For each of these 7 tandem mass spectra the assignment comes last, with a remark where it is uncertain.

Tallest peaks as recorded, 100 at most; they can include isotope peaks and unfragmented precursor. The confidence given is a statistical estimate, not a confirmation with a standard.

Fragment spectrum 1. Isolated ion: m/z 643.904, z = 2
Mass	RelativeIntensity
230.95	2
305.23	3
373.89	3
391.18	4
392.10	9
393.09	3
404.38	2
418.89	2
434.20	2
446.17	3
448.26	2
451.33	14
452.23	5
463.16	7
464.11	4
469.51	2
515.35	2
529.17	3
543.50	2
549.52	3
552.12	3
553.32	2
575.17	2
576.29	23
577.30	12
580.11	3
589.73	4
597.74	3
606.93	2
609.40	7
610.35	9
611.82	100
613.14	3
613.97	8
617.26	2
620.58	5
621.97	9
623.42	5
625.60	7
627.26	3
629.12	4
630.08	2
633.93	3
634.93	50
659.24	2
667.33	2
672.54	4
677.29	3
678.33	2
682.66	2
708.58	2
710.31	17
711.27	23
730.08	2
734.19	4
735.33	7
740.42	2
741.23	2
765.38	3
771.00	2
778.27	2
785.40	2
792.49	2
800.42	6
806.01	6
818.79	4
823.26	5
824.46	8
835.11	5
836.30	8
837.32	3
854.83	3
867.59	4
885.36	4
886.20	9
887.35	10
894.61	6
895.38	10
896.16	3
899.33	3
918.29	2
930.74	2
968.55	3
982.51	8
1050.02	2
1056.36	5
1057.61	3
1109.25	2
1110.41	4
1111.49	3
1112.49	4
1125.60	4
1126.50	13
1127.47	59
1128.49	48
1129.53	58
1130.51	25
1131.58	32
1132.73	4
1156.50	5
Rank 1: [TMTpro]-SALTGTK[TMTpro] at M+1
Probability: 98%
Modified residues: a TMTpro tag on the N-terminus and a TMTpro tag on K7 | Elemental formula: C44[13C]14H102N10[15N]4O17 | Observed mass: 1285.793 Da (M+1 peak)
Fragment matches: 392.10 [b1] | 393.09 [b1 13C] | 451.33 [y1] | 452.23 [y1 13C] | 463.16 [b2] | 576.29 [b3] | 577.30 [b3 13C] | 609.40 [y3] | 677.29 [b4] | 710.31 [y4] | 894.61 [y6]

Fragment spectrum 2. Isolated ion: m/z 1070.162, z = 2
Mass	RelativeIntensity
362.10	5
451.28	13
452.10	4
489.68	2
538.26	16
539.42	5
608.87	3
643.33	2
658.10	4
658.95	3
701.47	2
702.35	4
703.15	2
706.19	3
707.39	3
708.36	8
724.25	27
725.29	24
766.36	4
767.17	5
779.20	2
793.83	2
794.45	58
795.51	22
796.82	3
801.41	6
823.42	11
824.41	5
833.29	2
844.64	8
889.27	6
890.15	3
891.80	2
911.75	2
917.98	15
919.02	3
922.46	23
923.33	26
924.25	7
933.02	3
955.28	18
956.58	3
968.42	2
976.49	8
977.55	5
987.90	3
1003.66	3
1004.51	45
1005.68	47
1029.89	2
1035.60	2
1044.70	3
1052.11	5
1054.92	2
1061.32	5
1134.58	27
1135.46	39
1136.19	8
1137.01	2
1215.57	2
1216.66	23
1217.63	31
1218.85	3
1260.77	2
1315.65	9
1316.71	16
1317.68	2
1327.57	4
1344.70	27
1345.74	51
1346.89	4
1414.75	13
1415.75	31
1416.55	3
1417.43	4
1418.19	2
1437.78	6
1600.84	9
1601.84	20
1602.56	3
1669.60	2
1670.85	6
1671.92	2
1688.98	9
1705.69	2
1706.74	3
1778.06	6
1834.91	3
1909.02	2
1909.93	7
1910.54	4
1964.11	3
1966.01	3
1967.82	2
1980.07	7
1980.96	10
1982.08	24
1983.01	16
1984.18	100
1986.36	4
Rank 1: [TMTpro]-GK[TMTpro]PIPDVVWSK[TMTpro] at M+1
Probability: 99%
Modified residues: a TMTpro tag on the N-terminus, a TMTpro tag on K2 and a TMTpro tag on K11 | Elemental formula: C82[13C]21H167N17[15N]6O24 | Observed mass: 2138.309 Da (M+1 peak)
Fragment matches: 362.10 [b1] | 451.28 [y1] | 452.10 [y1 13C] | 538.26 [y2] | 539.42 [y2 13C] | 707.39 [y3-NH3] | 724.25 [y3] | 794.45 [b2] | 795.51 [b2 13C] | 823.42 [y4] | 824.41 [y4 13C] | 922.46 [y5] | 1004.51 [b4] | 1134.58 [y7] | 1216.66 [b6] | 1315.65 [b7] | 1344.70 [y9] | 1414.75 [b8] | 1600.84 [b9] | 1670.85 [b10-NH3] | 1671.92 [b10-NH3 13C]

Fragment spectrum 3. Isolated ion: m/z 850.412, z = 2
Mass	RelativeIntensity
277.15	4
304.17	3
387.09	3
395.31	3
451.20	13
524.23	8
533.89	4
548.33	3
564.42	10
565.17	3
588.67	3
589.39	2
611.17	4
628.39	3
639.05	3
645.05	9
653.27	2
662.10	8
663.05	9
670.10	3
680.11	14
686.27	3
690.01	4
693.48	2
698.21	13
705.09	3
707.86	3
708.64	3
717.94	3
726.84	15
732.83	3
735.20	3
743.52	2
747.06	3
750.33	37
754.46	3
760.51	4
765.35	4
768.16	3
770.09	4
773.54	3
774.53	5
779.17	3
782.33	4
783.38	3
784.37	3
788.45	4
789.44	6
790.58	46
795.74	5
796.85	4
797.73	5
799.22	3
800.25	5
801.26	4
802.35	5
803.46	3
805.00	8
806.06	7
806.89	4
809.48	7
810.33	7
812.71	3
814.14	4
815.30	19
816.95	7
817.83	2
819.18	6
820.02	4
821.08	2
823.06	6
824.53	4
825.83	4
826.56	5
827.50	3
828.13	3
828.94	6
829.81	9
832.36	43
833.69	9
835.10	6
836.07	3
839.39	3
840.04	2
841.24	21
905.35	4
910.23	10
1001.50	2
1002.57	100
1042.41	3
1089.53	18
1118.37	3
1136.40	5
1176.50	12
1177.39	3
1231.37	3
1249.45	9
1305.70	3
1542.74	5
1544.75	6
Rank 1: SC[Carbamidomethyl]FESSPDPELK[TMTpro]
Probability: 99%
Modified residues: carbamidomethylation on C2 and a TMTpro tag on K12 | Elemental formula: C67[13C]7H115N15[15N]2O26S | Observed mass: 1698.809 Da
Fragment matches: 451.20 [y1] | 524.23 [b4] | 564.42 [y2] | 611.17 [b5] | 680.11 [b6-H2O] | 693.48 [y3] | 698.21 [b6] | 726.84 [y10^2+] | 790.58 [y4] | 841.24 [parent-H2O^2+] | 905.35 [y5] | 910.23 [b8] | 1002.57 [y6] | 1089.53 [y7] | 1118.37 [b10-H2O] | 1136.40 [b10] | 1176.50 [y8] | 1177.39 [y8 13C] | 1231.37 [b11-H2O] | 1249.45 [b11] | 1305.70 [y9]

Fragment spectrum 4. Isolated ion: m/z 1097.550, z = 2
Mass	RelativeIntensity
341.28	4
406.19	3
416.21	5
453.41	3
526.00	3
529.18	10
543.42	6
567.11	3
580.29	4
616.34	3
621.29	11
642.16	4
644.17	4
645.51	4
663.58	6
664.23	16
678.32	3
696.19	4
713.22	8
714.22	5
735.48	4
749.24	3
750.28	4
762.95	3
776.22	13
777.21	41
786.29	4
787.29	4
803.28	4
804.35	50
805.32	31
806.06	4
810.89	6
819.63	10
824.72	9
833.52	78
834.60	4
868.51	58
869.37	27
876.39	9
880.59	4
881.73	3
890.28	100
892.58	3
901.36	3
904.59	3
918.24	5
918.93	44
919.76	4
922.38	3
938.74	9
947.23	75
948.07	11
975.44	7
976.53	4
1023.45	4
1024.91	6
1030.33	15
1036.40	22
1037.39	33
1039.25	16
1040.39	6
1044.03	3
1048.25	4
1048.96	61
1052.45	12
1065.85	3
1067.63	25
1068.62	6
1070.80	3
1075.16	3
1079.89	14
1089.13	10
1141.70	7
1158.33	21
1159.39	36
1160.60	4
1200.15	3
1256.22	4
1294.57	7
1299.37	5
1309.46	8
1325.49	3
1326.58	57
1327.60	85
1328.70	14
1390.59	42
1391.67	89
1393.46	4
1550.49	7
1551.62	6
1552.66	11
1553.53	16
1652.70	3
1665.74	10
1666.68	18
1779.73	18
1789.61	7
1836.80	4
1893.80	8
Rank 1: [TMTpro]-THTC[Carbamidomethyl]PPC[Carbamidomethyl]PAPELLGGPSV
Probability: 99%
Modified residues: a TMTpro tag on the N-terminus, carbamidomethylation on C4 and carbamidomethylation on C7 | Elemental formula: C89[13C]7H153N23[15N]2O29S2 | Observed mass: 2193.085 Da
Fragment matches: 406.19 [b1] | 416.21 [y5] | 529.18 [y6] | 543.42 [b2] | 616.34 [a3] | 642.16 [y7] | 644.17 [b3] | 776.22 [a4] | 777.21 [b11^2+] | 786.29 [b4-H2O] | 804.35 [b4] | 805.32 [b4 13C] | 833.52 [b12^2+] | 868.51 [y9] | 869.37 [y9 13C] | 890.28 [b13^2+] | 901.36 [b5] | 918.93 [b14^2+] | 947.23 [b15^2+] | 1036.40 [y11] | 1039.25 [b17^2+] | 1158.33 [b7] | 1326.58 [b9] | 1390.59 [y14] | 1552.66 [b11] | 1665.74 [b12]

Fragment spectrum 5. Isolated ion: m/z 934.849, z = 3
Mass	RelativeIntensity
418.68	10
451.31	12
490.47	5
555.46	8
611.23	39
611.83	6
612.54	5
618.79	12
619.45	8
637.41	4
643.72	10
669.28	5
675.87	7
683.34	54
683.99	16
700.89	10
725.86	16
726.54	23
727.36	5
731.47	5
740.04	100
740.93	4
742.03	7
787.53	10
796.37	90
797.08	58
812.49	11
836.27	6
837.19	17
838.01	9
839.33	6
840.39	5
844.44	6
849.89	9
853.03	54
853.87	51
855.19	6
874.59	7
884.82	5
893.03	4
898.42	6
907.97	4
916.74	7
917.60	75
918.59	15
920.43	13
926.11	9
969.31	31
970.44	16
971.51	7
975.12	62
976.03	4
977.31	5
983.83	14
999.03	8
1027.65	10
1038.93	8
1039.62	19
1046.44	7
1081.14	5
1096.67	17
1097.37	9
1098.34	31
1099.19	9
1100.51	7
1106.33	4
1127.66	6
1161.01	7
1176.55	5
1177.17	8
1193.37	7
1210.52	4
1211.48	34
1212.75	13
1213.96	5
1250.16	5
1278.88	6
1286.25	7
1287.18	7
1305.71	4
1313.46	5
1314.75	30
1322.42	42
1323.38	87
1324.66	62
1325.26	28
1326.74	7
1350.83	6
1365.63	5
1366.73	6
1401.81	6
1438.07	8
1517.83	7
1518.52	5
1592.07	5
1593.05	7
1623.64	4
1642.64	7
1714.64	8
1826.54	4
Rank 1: [TMTpro]-K[TMTpro]LEEEQIILEDQN[Deamidated]C[Carbamidomethyl]K[TMTpro]
Probability: 80%
Not ruled out: [TMTpro]-K[TMTpro]LEEEQIILEDQ[Deamidated]NC[Carbamidomethyl]K[TMTpro] 15%
Observed mass: 2801.525 Da
Fragment matches for the first candidate: 451.31 [y1] | 611.23 [y2] | 619.45 [b5^2+] | 683.34 [b6^2+] | 726.54 [y3] | 727.36 [y3 13C] | 740.04 [b7^2+] | 787.53 [b8-H2O^2+] | 796.37 [b8^2+] | 837.19 [y4-NH3] | 838.01 [y4-NH3 13C] | 853.03 [b9^2+] | 917.60 [b10^2+] | 969.31 [y5] | 970.44 [y5 13C] | 975.12 [b11^2+] | 1038.93 [b12^2+] | 1096.67 [b13^2+] | 1098.34 [y6] | 1099.19 [y6 13C] | 1176.55 [b14^2+] | 1211.48 [y7] | 1324.66 [y8] | 1365.63 [b6]

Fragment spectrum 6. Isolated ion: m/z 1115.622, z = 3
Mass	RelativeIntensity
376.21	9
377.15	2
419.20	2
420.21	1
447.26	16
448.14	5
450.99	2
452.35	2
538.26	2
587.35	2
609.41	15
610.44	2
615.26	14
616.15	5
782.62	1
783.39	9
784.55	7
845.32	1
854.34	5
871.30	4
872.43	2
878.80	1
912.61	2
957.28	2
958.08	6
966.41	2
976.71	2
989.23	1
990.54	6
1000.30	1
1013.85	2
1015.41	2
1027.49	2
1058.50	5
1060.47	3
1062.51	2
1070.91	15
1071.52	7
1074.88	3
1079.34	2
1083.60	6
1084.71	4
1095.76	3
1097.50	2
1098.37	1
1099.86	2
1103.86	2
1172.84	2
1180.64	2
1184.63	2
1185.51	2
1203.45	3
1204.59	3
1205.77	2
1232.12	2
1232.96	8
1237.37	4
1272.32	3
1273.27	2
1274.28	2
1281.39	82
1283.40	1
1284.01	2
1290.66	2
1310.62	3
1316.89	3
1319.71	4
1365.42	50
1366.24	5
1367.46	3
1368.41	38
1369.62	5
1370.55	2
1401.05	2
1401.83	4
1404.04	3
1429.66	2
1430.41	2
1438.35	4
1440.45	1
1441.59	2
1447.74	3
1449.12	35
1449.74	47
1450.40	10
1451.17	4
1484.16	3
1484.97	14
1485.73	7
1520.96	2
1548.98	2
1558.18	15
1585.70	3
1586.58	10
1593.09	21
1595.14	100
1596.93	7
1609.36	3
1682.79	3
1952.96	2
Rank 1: [TMTpro]-AAPAPAPPPEPERPK[TMTpro]EVEFDASK[TMTpro] at M+2
Probability: 99%
Modified residues: a TMTpro tag on the N-terminus, a TMTpro tag on K15 and a TMTpro tag on K23 | Elemental formula: C133[13C]21H243N31[15N]6O44 | Observed mass: 3343.844 Da (M+2 peak)
Fragment matches: 376.21 [b1] | 377.15 [b1 13C] | 447.26 [b2] | 448.14 [b2 13C] | 538.26 [y2] | 609.41 [y3] | 610.44 [y3 13C] | 615.26 [b4] | 616.15 [b4 13C] | 783.39 [b6] | 1070.91 [y13^2+] | 1449.12 [y21^2+] | 1585.70 [b13] | 1682.79 [b14]

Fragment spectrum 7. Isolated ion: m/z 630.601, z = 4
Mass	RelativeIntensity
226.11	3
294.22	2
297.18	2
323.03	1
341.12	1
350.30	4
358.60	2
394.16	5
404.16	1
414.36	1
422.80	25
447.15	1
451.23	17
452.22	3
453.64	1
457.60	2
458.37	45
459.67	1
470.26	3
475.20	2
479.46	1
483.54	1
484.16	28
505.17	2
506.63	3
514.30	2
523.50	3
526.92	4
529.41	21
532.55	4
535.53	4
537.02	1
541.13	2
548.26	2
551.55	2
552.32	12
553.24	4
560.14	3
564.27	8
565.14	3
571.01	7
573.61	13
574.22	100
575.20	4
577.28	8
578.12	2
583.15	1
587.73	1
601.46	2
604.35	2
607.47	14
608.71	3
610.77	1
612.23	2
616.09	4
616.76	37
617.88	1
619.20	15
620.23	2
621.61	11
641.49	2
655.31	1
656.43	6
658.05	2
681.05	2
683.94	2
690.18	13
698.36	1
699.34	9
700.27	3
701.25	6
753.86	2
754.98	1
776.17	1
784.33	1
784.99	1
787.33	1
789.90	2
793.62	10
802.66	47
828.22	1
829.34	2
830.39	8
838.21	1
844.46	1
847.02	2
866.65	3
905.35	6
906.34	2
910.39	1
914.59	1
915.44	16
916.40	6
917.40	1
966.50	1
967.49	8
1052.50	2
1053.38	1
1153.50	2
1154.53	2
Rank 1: [TMTpro]-ATAAPAGAPPQPQDLEFTK[TMTpro] at M+1
Probability: 98%
Modified residues: a TMTpro tag on the N-terminus and a TMTpro tag on K19 | Elemental formula: C101[13C]14H182N24[15N]4O34 | Observed mass: 2518.375 Da (M+1 peak)
Fragment matches: 226.11 [y1^2+] | 422.80 [b7^2+] | 451.23 [y1] | 452.22 [y1 13C] | 458.37 [b8^2+] | 506.63 [b9^2+] | 552.32 [y2] | 553.24 [y2 13C] | 619.20 [b4 or b11^2+] | 699.34 [y3] | 700.27 [y3 13C] | 793.62 [y11-H2O^2+] | 802.66 [y11^2+] | 915.44 [b8] | 916.40 [b8 13C]

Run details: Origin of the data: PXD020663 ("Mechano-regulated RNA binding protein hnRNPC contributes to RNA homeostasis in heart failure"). The sample was obtained from Homo sapiens. The study asks how extracellular matrix remodelling in heart failure changes the RNA-binding protein hnRNPC, its localisation to the sarcomeric Z-disk, and alternative splicing. The proteomics part uses hnRNPC immunoprecipitation and TMT-labelled quantitative proteomics. Peptides were produced with trypsin as the protease. Fragment spectra were generated by CID and measured on Orbitrap Fusion Lumos. Fragment m/z values are accurate only to about 0.5.